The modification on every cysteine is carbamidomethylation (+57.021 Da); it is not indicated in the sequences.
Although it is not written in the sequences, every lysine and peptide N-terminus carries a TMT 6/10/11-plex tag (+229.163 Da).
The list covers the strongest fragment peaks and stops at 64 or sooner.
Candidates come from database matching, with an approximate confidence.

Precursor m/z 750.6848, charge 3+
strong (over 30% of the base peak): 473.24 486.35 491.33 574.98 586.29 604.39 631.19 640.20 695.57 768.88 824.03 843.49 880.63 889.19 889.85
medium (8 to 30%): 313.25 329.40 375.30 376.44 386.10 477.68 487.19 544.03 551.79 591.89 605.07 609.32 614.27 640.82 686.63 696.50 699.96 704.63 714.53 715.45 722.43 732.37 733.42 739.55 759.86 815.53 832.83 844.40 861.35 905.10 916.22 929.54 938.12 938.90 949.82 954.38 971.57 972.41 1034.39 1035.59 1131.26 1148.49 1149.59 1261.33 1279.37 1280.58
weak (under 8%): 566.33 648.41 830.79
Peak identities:
880.63	b(13)-18^2+
640.20	b(9)^2+
889.19	b(13)^2+
473.24	y(2)
695.57	b(10)-18^2+
586.29	y(3)
768.88	b(11)^2+
486.35	y(6)^2+
604.39	b(3)
824.03	y(12)^2+
843.49	y(5)
574.98	b(8)^2+
631.19	b(9)-18^2+
1148.49	b(8)
376.44	y(1)
714.53	y(4)
1034.39	b(7)
704.63	b(10)^2+
832.83	b(12)^2+
551.79	y(7)^2+
971.57	y(6)
759.86	b(11)-18^2+
1279.37	b(9)
1149.59	b(8) isotope
938.12	b(14)^2+
715.45	y(4) isotope
844.40	y(5) isotope
329.40	b(1)
1035.59	b(7) isotope
Call: VCDGDEENMQEQLD(-h2o)K
Match confidence: fair
Close rivals: VCDGDEENMQE(-h2o)QLDK [speculative]
These differ only in where the modification sits.
Source protein: Spectrin alpha chain, erythrocytic 1 (Spta1, P08032); Protein positions: 1568-1582; Taxon: Mus musculus; Precursor neutral mass: 2249.033 Da

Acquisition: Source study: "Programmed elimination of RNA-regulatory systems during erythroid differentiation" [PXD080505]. Species listed for the study: Homo sapiens and Mus musculus. The study asks how the CTLH (GID) ubiquitin ligase complex, directed by YPEL5, eliminates RNA-regulatory proteins during late erythropoiesis. These runs are the 12 basic reversed-phase fractions of one TMT-multiplexed proteomics experiment on sorted blood reticulocytes, apparently comparing mice deficient in UBE2H or MAEA (CTLH pathway components) with controls. The digest was prepared with trypsin. Fragmentation | CID. Fragment m/z values are accurate only to about 0.5.